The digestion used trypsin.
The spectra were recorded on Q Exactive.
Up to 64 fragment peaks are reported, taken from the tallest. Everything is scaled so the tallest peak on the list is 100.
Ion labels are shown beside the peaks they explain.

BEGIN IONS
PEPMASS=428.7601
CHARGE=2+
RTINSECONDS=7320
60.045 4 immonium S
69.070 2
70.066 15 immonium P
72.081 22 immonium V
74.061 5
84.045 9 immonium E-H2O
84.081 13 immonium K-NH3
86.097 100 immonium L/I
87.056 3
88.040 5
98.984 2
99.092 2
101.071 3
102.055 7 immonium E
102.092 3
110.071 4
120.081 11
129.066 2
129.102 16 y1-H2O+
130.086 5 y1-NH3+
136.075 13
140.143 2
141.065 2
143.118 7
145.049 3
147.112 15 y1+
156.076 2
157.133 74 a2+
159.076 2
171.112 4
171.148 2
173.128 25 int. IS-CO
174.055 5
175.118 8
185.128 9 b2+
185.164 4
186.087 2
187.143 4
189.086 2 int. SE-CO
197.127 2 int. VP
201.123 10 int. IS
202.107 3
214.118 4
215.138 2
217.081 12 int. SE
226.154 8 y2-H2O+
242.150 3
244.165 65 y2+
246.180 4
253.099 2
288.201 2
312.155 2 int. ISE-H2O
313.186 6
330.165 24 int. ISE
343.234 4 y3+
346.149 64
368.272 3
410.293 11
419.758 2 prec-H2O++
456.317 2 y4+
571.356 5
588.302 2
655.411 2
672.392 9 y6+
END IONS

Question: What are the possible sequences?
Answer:
1) AISELVPK (secure, 99%)

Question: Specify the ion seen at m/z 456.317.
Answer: mz=456.317; ion=y4+; description=the last 4 residues (LVPK), charge 1+

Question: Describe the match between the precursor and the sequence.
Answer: The mass error is -1.1 ppm, as the calculated m/z is 428.7606.

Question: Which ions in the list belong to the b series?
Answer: b2.

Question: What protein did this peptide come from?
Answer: V-type proton ATPase subunit d 1 (atp6v0d1, Q6PGV1), residues 120 to 127.